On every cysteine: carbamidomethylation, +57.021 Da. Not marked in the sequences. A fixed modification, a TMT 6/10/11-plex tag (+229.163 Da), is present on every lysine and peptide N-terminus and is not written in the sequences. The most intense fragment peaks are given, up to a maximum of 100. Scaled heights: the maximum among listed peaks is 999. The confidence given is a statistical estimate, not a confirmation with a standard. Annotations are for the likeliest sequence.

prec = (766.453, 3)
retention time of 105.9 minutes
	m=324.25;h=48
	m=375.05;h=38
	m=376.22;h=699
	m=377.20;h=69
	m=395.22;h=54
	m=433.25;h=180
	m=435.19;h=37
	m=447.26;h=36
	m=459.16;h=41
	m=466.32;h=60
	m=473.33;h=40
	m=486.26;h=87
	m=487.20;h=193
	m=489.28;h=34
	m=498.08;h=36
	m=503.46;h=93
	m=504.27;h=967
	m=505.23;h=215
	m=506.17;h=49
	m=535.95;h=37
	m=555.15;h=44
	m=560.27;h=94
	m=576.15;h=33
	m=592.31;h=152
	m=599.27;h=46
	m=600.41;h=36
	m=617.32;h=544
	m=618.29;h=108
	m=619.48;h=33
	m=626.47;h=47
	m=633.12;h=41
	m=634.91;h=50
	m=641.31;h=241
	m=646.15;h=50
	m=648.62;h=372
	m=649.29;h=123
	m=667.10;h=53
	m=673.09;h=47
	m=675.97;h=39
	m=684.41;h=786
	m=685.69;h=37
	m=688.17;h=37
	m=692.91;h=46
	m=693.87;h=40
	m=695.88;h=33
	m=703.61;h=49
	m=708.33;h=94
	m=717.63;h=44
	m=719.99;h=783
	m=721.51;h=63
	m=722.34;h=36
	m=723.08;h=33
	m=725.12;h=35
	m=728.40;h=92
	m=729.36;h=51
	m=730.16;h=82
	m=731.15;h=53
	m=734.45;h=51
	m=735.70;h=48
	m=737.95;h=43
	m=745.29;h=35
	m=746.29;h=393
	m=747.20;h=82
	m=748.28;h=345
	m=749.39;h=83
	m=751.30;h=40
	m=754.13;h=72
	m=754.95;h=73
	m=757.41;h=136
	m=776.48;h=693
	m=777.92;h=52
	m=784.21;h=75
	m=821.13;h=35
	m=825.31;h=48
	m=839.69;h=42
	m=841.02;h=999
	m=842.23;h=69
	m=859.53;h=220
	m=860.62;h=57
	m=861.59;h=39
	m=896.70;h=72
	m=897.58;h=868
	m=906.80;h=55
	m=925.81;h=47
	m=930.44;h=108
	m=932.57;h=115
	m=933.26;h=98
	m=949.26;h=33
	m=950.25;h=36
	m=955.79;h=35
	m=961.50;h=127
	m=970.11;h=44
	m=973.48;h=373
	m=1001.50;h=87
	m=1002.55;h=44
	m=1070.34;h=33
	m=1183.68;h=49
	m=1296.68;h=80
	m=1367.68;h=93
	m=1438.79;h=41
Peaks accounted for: y1 = 376.22; y1+i = 377.20; y2-H2O = 486.26; b2 = 487.20; y2 = 504.27; y2+i = 505.23; b8(2+) = 592.31; y3 = 617.32; b9(2+) = 648.62; b10(2+) = 684.41; y4-H2O = 728.40; y4 = 746.29; y4+i = 747.20; b12(2+) = 776.48; b13(2+) or y13(2+) = 841.02; y5 = 859.53; y5+i = 860.62; b14(2+) = 897.58; y6 = 930.44; b15(2+) = 961.50; b6 = 973.48; y7 = 1001.50; y7+i = 1002.55; b8 = 1183.68; b9 = 1296.68; b10 = 1367.68; b11 = 1438.79
Assignment: AWMNQLPLLAAIEIQK
Confidence: 99%
Other possibilities: none in contention
Formula: C101[13C]8H179N23[15N]2O26S; Calculated mass: 2296.3383 Da; Matched intensity: 62%; Cleavages seen: 10 of 15; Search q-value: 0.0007; Protein's organism: Homo sapiens; Cleavage: one end was not made by the enzyme; Residues the ladder does not order: A1-W2, M3-L6, P7-L8

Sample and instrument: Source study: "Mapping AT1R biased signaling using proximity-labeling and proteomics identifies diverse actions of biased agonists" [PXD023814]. The analysed material came from Homo sapiens. Sample conditions: material: cells (streptavidin-enriched proximity-labeled proteins); genotype: doxycycline-inducible AT1R-APEX overexpression; extract: biotin-streptavidin enrichment; method: TMT multiplexed labeling, Orbitrap. Proteins were cut into peptides with trypsin. Acquired with CID fragmentation. Fragment tolerance: 0.5 m/z.